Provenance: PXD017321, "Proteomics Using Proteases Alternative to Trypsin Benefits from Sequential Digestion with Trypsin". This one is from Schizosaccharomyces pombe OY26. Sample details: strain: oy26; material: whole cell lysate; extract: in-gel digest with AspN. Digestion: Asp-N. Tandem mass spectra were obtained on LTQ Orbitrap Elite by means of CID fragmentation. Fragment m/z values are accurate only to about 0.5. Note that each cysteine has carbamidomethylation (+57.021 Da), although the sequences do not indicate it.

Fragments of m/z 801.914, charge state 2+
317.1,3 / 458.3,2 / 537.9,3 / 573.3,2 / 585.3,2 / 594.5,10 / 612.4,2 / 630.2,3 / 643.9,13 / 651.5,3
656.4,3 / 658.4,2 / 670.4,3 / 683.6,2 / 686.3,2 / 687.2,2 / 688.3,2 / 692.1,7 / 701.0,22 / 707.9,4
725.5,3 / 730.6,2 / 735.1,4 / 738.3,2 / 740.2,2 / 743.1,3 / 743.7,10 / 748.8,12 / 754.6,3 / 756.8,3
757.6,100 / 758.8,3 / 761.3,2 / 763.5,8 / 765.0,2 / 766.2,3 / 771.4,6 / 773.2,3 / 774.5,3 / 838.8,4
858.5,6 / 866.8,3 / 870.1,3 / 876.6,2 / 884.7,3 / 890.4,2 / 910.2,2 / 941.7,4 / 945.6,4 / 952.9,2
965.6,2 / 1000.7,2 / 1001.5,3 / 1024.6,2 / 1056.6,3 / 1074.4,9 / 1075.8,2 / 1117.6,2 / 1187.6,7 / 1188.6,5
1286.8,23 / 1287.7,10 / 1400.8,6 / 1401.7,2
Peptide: DAVKSELDSELVNIA
Confidence in the match: confident, 99%
Elemental formula: C68H115N17O27
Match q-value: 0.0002
Stretches of unproven order: D1-E6, L7-D8
Explained peaks: 317.1 -> y3, 594.5 -> b11(2+), 612.4 -> b6-H2O, 630.2 -> b6, 643.9 -> b12(2+), 658.4 -> y6, 701.0 -> b13(2+), 725.5 -> b7-H2O, 748.8 -> b14-H2O(2+) or b14-NH3(2+), 757.6 -> b14(2+), 858.5 -> b8, 945.6 -> b9, 1056.6 -> b10-H2O, 1074.4 -> b10, 1187.6 -> b11, 1188.6 -> b11 iso1, 1286.8 -> b12, 1287.7 -> b12 iso1, 1400.8 -> b13, 1401.7 -> b13 iso1